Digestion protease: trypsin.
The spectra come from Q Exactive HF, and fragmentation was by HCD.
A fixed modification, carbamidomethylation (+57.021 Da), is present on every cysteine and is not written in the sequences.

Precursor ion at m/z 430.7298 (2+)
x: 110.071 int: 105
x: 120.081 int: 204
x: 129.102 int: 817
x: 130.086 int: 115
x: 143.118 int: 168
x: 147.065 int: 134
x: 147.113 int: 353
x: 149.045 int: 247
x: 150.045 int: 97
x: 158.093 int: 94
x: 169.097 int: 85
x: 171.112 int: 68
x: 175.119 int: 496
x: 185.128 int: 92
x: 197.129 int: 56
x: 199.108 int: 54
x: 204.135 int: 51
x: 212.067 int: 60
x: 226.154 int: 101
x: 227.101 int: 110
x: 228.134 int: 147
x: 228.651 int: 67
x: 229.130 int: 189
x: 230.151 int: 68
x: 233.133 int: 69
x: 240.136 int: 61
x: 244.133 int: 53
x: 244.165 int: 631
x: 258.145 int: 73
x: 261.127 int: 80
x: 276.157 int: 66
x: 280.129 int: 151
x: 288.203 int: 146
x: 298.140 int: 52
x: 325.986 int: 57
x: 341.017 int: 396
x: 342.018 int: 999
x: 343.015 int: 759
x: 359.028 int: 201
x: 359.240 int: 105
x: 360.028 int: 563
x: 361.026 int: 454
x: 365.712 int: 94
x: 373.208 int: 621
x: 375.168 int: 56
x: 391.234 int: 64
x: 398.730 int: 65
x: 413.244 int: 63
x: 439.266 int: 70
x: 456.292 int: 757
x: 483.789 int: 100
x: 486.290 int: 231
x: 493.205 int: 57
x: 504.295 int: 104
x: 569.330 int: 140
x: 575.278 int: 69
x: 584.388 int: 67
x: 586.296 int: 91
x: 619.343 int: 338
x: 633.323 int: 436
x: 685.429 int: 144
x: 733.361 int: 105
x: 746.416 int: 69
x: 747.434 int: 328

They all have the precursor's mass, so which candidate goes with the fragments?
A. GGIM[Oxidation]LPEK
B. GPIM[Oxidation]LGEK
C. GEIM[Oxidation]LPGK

The answer is GGIM[Oxidation]LPEK, option A. Matches among the b and y ions: 8 for A, 2 for B and 2 for C.

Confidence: almost certain
Peak identities: 147.113: y1+; 276.157: y2+; 373.208: y3+; 486.290: y4+; 633.323: y5+; 746.416: y6+; 228.134: b3+; 375.168: b4+; 129.102: y1-H2O+; 130.086: y1-NH3+; 258.145: y2-H2O+; 569.330: y5-CH4SO+; 398.730: p-CH4SO++